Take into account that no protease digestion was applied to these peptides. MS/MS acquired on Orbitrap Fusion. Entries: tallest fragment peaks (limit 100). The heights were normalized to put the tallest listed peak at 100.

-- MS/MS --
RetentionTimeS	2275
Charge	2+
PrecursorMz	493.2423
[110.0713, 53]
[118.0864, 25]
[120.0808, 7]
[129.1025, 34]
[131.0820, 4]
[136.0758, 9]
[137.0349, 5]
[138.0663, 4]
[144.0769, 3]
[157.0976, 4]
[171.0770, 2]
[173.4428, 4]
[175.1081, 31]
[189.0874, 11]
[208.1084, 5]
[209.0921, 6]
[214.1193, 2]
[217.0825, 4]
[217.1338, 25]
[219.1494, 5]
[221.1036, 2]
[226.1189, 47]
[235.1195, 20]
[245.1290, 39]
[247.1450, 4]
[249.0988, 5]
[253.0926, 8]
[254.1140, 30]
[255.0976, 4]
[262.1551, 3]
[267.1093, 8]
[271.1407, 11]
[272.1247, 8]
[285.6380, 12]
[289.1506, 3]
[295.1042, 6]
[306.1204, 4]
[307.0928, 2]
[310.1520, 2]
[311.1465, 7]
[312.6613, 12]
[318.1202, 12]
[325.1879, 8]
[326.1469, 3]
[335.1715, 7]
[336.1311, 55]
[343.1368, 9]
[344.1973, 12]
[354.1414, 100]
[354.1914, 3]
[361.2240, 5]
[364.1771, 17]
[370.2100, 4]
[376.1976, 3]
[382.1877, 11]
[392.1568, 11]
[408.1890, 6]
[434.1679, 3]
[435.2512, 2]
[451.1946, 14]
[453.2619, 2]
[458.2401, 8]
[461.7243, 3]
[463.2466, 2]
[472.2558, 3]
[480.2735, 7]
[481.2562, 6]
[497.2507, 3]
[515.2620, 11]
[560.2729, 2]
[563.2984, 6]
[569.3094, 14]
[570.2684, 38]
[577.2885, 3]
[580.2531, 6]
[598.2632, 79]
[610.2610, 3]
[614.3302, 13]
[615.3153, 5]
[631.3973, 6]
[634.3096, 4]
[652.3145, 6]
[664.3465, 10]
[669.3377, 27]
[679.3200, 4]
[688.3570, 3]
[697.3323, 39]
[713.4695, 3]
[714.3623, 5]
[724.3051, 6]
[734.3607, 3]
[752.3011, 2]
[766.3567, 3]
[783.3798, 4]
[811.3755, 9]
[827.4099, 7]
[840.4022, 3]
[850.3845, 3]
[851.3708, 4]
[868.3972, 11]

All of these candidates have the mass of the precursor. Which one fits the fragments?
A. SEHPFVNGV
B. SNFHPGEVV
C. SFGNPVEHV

A, i.e. SEHPFVNGV. Matches (b and y ions) = 10 for A, 2 for B and 3 for C.

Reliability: 0.99
Marked peaks: 110.0713 imm H, 118.0864 y(1), 120.0808 imm F, 157.0976 y(2)-H2O, 175.1081 y(2), 189.0874 a(2), 214.1193 int. VN, 217.0825 b(2), 217.1338 int. PF-CO, 219.1494 int. FV-CO, 235.1195 int. HP, 245.1290 int. PF, 247.1450 int. FV, 249.0988 int. EH-H2O, 267.1093 int. EH, 271.1407 y(3)-H2O, 272.1247 y(3)-NH3, 289.1506 y(3), 326.1469 a(3), 336.1311 b(3)-H2O, 344.1973 int. PFV, 354.1414 b(3), 370.2100 y(4)-H2O, 382.1877 int. HPF, 451.1946 b(4), 458.2401 int. PFVN, 481.2562 int. HPFV, 515.2620 int. PFVNG, 570.2684 a(5), 580.2531 b(5)-H2O, 598.2632 b(5), 615.3153 y(6)-NH3, 669.3377 a(6), 679.3200 b(6)-H2O, 697.3323 b(6), 783.3798 a(7), 811.3755 b(7), 840.4022 a(8), 850.3845 b(8)-H2O, 851.3708 b(8)-NH3, 868.3972 b(8)